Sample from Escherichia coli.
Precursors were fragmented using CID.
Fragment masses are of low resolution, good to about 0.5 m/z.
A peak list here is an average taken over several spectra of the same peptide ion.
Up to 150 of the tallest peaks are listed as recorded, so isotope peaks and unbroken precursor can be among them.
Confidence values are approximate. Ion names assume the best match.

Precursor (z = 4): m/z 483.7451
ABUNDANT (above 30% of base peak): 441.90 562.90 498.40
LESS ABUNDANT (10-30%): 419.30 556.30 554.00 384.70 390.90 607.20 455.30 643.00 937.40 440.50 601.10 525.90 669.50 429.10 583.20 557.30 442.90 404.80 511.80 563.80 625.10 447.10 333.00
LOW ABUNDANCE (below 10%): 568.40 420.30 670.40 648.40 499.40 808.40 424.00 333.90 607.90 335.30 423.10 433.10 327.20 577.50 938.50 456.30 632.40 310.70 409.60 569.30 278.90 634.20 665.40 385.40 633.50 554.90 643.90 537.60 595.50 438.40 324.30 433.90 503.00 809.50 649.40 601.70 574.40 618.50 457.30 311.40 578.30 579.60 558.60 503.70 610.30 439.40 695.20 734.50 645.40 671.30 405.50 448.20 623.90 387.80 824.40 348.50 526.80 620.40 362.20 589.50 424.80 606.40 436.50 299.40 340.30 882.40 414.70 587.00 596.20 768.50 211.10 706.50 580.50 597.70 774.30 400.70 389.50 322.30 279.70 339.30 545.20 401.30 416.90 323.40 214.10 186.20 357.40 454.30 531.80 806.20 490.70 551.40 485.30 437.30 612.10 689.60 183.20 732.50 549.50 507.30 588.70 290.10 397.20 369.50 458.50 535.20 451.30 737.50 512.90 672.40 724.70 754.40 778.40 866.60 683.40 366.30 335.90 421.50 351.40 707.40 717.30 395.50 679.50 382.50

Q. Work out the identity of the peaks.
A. 419.30 = y3 +PFR; 556.30 = y4 +H; 669.50 = y5 +L; 768.50 = y6 +V; 441.90 = y7^2 +N; 498.40 = y8^2 +I; 562.90 = y9^2 +E; 643.00 = y10^2 +C(cam); 429.10 = y10^3; 607.20 = y14^3; 648.40 = b5; 808.40 = b6 +C(cam); 404.80 = b6^2; 937.40 = b7 +E; 525.90 = b8^2 +I; 554.00 = y9-18^2; 420.30 = y3 isotope; 557.30 = y4 isotope; 649.40 = b5 isotope; 809.50 = b6 isotope; 938.50 = b7 isotope

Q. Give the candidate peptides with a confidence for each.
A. LAHYYC(cam)EINVLHPFR (prob. 99%)

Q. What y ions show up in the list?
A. y3, y4, y5, y6, y7, y8, y9, y10 and y14.

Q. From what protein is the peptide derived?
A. Probable protein adenylyltransferase Fic (fic, P20605), residues 124 to 138.